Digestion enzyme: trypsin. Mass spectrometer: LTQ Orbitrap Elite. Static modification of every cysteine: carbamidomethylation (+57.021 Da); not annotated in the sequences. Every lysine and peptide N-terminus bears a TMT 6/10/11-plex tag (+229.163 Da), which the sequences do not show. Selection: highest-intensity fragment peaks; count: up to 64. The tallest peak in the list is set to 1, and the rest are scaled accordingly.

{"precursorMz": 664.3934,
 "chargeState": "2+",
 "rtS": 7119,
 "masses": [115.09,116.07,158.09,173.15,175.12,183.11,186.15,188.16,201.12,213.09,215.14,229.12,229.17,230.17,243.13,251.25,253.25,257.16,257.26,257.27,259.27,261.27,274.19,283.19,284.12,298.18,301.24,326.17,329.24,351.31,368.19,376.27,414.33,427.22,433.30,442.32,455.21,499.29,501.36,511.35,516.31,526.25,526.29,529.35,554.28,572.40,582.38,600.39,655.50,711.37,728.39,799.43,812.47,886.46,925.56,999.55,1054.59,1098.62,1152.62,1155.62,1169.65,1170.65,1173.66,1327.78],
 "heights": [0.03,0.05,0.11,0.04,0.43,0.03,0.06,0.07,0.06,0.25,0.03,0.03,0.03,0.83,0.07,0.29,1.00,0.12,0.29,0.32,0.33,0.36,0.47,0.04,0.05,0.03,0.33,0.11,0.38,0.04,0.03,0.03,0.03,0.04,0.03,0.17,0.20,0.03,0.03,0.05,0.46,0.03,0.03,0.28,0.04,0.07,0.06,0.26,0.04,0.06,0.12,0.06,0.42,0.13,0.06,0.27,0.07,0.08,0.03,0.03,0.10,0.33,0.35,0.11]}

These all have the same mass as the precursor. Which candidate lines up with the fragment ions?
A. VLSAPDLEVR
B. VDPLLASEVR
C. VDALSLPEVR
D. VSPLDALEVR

A, that is, VLSAPDLEVR. Matches among the b and y ions: 14 for A, 6 for B, 6 for C and 8 for D.

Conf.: high, 99%
Fragment ions: 175.12 is y1 +R, 274.19 is y2 +V, 516.31 is y4 +LE, 728.39 is y6 +PD, 799.43 is y7 +A, 886.46 is y8 +S, 999.55 is y9 +L, 329.24 is b1 +V, 442.32 is b2 +L, 529.35 is b3 +S, 600.39 is b4 +A, 812.47 is b6 +PD, 925.56 is b7 +L, 1054.59 is b8 +E, 158.09 is y1-NH3, 257.16 is y2-NH3, 499.29 is y4-NH3, 711.37 is y6-NH3, 511.35 is b3-H2O, 582.38 is b4-H2O, 301.24 is a1, 414.33 is a2, 501.36 is a3, 572.40 is a4, 1327.78 is precursor, 183.11 is internal LS-H2O, 201.12 is internal LS, 213.09 is internal PD, 215.14 is internal LE-CO, 229.12 is internal DL, 243.13 is internal LE, 284.12 is internal APD, 326.17 is internal PDL, 455.21 is internal PDLE, 554.28 is internal PDLEV, 230.17 is intact tag